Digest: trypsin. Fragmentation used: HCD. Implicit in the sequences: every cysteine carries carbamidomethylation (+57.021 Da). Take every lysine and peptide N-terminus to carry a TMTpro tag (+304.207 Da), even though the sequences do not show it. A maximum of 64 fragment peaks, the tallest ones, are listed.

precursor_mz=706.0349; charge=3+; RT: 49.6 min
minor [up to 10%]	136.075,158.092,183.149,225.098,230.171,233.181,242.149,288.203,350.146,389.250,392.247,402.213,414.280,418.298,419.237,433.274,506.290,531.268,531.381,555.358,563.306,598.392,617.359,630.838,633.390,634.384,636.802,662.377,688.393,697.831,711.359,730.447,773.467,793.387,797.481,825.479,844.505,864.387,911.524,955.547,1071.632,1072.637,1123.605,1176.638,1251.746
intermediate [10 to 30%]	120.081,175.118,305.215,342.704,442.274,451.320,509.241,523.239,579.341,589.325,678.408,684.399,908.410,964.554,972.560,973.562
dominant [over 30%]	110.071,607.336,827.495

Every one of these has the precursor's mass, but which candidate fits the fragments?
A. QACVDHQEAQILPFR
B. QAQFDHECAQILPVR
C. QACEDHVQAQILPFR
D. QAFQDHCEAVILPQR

Best fit: C
b and y ions matched: 7 for A, 2 for B, 11 for C and 2 for D.

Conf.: near certain, 99%
Fragment annotation: 110.071 is imm H; 175.118 is y1; 908.410 is b5; 973.562 is y8 iso1; 972.560 is y8; 523.239 is b6++; 305.215 is intact tag; 120.081 is imm F; 844.505 is y7; 419.237 is y3; 433.274 is b1; 402.213 is y3-NH3; 1071.632 is y9; 793.387 is b4; 158.092 is y1-NH3; 773.467 is y6; 636.802 is b8++